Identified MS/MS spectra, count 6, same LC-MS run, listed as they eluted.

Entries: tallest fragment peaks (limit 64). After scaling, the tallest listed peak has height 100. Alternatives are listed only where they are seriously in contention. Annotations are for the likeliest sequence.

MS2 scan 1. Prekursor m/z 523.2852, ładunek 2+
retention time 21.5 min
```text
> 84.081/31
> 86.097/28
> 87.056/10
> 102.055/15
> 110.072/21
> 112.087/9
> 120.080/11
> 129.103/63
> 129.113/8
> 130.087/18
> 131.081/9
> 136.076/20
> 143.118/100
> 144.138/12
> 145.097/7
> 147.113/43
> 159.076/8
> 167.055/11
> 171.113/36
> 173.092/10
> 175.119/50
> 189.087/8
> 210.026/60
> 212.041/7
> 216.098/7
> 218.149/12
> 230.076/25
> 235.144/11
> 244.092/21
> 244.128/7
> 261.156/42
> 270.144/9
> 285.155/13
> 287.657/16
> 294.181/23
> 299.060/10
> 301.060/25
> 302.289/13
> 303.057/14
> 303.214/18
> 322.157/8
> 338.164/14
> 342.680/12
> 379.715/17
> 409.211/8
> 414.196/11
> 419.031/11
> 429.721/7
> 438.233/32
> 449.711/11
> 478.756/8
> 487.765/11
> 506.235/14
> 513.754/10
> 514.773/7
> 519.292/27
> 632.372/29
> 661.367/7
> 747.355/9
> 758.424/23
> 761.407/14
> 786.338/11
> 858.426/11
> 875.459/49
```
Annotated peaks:
143.118 a2
129.103 y1-H2O
875.459 y7
147.113 y1
171.113 b2
438.233 y7++
84.081 imm. K-NH3
632.372 y5
86.097 imm. L/I
519.292 y4
303.214 y2
130.087 y1-NH3
102.055 imm. E
285.155 b3
414.196 b4
858.426 y7-NH3
487.765 y8++
87.056 imm. N
112.087 imm. R-NH3
478.756 y8-H2O++
129.113 imm. R
429.721 y7-NH3++
514.773 parent-NH3++
Likeliest peptide: AVNELTDRK (confident)
Molecular formula: C43H76N14O16
Bonds covered: 7 of 8
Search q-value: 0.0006
Order not shown by the fragments: T6-D7

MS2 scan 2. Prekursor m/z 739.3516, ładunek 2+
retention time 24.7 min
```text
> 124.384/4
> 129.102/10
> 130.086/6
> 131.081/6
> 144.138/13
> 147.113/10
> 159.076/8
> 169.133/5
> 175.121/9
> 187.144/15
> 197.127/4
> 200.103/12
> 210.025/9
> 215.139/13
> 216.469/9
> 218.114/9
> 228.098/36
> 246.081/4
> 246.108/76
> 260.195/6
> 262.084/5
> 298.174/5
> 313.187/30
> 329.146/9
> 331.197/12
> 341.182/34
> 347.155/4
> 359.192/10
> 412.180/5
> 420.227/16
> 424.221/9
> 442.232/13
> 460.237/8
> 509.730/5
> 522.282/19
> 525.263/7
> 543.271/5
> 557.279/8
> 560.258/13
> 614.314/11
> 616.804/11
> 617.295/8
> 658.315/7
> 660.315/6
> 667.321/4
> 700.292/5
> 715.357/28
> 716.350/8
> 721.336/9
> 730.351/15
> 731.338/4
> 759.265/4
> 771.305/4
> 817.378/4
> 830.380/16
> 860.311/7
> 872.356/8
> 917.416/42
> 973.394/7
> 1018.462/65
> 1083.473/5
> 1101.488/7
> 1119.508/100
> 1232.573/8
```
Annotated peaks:
1119.508 y10
246.108 b3
1018.462 y9
917.416 y8
228.098 b3-H2O
341.182 b4-H2O
715.357 y6
830.380 y7
420.227 y3
730.351 parent-H2O++
187.144 int. TI-CO
215.139 int. TI
560.258 y10++
442.232 b5-H2O
331.197 a4
616.804 y11++
614.314 y5
147.113 y1
359.192 b4
129.102 y1-H2O
218.114 a3
159.076 int. GT
460.237 b5
557.279 y4
1232.573 y11
1101.488 y10-H2O
658.315 y12-H2O++
131.081 int. GT-CO
260.195 y2
130.086 y1-NH3
509.730 y9++
543.271 b6-H2O
197.127 int. TI-H2O
667.321 y12++
Likeliest peptide: SGTITTSDTGHC(cam)IK (confident)
Molecular formula: C59H100N18O24S
Bonds covered: 12 of 13
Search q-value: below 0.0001
Order not shown by the fragments: S1-G2

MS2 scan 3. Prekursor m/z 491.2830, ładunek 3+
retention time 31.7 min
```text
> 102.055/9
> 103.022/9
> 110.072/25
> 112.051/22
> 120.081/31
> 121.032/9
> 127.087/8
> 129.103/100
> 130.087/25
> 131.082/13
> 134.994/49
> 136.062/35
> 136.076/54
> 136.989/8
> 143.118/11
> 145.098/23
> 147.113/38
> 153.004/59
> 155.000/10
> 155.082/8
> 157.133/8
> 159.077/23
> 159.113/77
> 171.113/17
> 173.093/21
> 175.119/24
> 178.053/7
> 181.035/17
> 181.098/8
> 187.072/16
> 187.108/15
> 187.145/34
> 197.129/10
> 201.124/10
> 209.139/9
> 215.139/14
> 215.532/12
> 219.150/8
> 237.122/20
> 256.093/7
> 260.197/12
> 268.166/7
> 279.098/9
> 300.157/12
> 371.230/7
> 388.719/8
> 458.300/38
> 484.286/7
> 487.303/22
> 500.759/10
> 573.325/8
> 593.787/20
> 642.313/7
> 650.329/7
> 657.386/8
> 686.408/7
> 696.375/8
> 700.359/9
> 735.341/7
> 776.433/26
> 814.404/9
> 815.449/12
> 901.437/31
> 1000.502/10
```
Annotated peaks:
129.103 y1-H2O
458.300 y4
147.113 y1
130.087 y1-NH3
159.077 b2
131.082 a2
260.197 y2
815.449 y7
102.055 imm. E
573.325 y5
686.408 y6
Likeliest peptide: ASKELKEIDPTIK (confident)
Molecular formula: C65H114N16O22
Bonds covered: 7 of 12
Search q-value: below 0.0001
Order not shown by the fragments: A1-S2, K3-K6, P10-T11
Looks chimeric with: ATLGEVSNSEHSLK (3+), giving b2 173.093, y4 484.286, y6 700.359, y7 814.404, y8 901.437, y9 1000.502

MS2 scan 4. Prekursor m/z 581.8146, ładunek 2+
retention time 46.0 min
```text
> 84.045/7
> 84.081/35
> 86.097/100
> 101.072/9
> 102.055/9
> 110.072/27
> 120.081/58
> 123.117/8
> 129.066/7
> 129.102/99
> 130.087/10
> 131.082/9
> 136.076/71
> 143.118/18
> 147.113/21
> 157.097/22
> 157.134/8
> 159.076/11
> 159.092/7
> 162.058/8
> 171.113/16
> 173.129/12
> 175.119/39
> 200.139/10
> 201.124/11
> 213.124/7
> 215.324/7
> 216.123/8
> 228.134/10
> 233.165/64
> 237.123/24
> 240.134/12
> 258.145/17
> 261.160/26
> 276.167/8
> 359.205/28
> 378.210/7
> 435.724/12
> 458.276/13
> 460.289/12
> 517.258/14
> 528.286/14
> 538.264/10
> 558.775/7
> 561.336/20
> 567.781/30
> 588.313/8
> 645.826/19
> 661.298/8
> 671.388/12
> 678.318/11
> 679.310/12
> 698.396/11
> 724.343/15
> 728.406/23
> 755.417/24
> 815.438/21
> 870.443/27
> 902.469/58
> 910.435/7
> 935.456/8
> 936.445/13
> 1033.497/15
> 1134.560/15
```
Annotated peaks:
86.097 imm. L/I
233.165 a2
902.469 y10
120.081 imm. F
175.119 y1
359.205 y3
261.160 b2
728.406 y8
815.438 y9
458.276 y4
671.388 y7
Likeliest peptide: LFSSGGGVVPSR (confident)
Molecular formula: C51H83N15O16
Bonds covered: 7 of 11
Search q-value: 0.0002
Order not shown by the fragments: L1-F2, G6-V8, P10-S11
Looks chimeric with: KYSQGNVSAVGVTYDGHTALTR (4+), giving y2 276.167, y4 460.289, y5 561.336, b6 678.318, y6 698.396, y7 755.417, y8 870.443, b9 935.456, y10 1134.560

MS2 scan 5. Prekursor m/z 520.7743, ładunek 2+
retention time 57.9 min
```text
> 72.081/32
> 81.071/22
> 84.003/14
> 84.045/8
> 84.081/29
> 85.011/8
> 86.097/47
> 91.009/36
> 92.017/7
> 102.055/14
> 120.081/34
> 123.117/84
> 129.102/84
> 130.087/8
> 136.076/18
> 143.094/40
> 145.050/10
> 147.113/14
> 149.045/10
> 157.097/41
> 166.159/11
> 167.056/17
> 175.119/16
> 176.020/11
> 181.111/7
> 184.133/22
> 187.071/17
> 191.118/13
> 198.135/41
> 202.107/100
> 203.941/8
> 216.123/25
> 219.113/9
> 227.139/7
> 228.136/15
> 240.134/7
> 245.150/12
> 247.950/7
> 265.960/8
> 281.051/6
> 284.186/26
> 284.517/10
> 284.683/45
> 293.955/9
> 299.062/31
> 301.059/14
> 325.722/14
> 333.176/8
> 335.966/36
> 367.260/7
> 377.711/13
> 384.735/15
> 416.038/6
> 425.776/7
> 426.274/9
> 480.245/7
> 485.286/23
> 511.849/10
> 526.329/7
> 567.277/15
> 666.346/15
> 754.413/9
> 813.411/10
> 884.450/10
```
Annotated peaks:
129.102 a2
157.097 b2
120.081 imm. F
72.081 imm. V
84.081 imm. K-NH3
567.277 y5
228.136 b3
666.346 y6
147.113 y1
102.055 imm. E
884.450 y8
813.411 y7
333.176 y3
130.087 y1-NH3
84.045 imm. E-H2O
480.245 y4
Likeliest peptide: GVAFVSFGEK (confident)
Molecular formula: C49H73N11O14
Bonds covered: 7 of 9
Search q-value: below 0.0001
Order not shown by the fragments: G1-V2, G8-E9

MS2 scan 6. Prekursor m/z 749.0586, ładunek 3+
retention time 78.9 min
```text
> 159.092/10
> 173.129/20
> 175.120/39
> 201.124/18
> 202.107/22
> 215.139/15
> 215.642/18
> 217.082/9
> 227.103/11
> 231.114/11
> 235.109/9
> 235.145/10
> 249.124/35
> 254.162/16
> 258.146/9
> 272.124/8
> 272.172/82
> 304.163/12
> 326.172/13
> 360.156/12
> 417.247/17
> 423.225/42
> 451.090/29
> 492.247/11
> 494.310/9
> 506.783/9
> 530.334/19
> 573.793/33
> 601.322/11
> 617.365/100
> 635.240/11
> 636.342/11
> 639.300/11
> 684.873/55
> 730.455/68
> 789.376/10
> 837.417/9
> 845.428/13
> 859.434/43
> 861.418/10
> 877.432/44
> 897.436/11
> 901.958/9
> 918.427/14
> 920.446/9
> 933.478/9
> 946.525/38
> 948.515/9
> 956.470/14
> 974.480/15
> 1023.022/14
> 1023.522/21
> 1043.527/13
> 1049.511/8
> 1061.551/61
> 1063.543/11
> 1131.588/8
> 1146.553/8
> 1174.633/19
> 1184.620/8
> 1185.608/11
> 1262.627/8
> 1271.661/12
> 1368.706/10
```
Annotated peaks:
617.365 y5
730.455 y6
1061.551 y9
684.873 y12++
877.432 b7
859.434 b7-H2O
423.225 int. PPLD
175.120 y1
946.525 y8
249.124 a2
173.129 int. IS-CO
530.334 y4
1174.633 y10
201.124 int. IS
417.247 y3
974.480 b8
956.470 b8-H2O
326.172 int. PLD
1043.527 y9-H2O
360.156 b3-H2O
304.163 y2
636.342 y11++
227.103 int. EP
639.300 int. PPLDSE
258.146 int. EK
217.082 int. SE
1184.620 b10
Likeliest peptide: EFTEKIEPPLDSEISLLER (confident)
Molecular formula: C100H161N23O35
Bonds covered: 11 of 18
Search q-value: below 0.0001
Order not shown by the fragments: E1-E7, S12-E13

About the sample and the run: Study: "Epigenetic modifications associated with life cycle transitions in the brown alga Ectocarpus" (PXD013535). The specimen is from Ectocarpus siliculosus. The sample: strain: Ec32; material: histones from isolated nuclei; extract: acid-extracted histones, SDS-PAGE gel band, protease digest. Proteolysis: trypsin. Spectra were recorded on Q Exactive HF-X using HCD fragmentation.